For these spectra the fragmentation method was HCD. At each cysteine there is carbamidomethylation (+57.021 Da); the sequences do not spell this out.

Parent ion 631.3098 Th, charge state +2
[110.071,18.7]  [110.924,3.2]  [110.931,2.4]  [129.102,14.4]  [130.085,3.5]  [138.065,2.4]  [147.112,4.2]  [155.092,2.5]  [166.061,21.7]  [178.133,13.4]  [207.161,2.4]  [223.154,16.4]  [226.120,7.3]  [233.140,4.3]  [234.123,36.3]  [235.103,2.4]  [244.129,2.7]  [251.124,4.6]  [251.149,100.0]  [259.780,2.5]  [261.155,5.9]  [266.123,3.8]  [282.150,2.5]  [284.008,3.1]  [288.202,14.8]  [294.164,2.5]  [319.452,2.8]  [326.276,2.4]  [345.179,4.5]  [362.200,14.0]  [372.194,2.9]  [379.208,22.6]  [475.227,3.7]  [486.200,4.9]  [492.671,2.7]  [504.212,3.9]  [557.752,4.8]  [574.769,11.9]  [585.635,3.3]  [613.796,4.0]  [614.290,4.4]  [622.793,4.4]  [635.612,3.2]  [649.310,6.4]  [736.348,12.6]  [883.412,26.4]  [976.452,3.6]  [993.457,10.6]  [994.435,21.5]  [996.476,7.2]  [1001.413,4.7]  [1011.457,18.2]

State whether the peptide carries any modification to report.
Modifications to report: none.

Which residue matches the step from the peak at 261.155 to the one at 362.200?
The step is 101.045; threonine (T) has residue mass 101.048 and matches it.

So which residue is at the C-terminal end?
K, that is, lysine.

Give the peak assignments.
y1 147.112, y2 261.155, y3 362.200, y6 649.310, y7 736.348, y8 883.412, y10^2 574.769, b2 251.149, b3 379.208, y1-H2O 129.102, y1-NH3 130.085, y2-NH3 244.129, y3-NH3 345.179, y9-H2O 993.457, y9-NH3 994.435, b2-H2O 233.140, a2 223.154, prec-NH3^2 622.793, int HQ 266.123, imm H 110.071

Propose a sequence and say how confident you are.
LHQFSGTETNK [99%]

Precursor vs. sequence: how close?
Theoretical m/z = 631.3122, thus error = -3.8 ppm.

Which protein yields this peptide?
Adenylate kinase 4, mitochondrial (AK4, P27144), residues 191 to 201.

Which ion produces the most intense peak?
That's b2 at m/z 251.149, in other words the first 2 residues (LH), charge 1+.

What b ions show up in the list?
b2 and b3.